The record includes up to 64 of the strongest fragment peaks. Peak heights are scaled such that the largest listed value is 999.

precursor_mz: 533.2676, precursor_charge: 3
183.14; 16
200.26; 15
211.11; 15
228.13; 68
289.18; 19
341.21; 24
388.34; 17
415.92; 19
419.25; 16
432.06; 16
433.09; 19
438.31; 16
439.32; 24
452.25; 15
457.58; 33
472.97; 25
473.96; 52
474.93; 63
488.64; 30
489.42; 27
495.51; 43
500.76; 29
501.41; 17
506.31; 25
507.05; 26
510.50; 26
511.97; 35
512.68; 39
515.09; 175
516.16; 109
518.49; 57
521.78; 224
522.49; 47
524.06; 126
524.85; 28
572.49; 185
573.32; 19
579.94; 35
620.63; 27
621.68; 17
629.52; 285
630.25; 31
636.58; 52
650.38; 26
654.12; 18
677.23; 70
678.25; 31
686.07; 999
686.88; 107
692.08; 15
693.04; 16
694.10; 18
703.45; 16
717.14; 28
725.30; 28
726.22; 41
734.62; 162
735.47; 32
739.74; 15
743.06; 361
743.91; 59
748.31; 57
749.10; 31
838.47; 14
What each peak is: y5 = 650.38 | y8++ +NTY = 515.09 | y9++ +D = 572.49 | y10++ +N = 629.52 | y11++ +L = 686.07 | y12++ +N = 743.06 | b2 +LN = 228.13 | b3 +L = 341.21
Best match: LNLNDNTYDIM[Oxidation]KK - 0.99
PTMs: oxidation on M11 | Chemical formula: C68H112N18O24S | Theoretical neutral mass: 1596.7818 Da | Explained intensity: 49% | Cleavages seen: 6 of 12 | Protein match: Alkaline phosphatase-like protein (NCTC13307_01596, A0A381I7U9) | Protein positions: 240-252 | Protein's organism: Clostridioides difficile | Residues whose order the peaks leave open: N6-Y8, D9-K13

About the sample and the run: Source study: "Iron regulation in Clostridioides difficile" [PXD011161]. The origin of the sample is Clostridioides difficile 050-P50-2011. Experimental condition: material: cells (cytoplasmic proteome); genotype: wild type; treatment: high iron; dose: 15 µM iron; time: exponential growth phase; medium: Clostridium difficile minimal medium (CDMM). Proteins were cut into peptides with trypsin. Run on LTQ Orbitrap Elite, fragmented with CID. Fragment masses are of low resolution, good to about 0.5 m/z.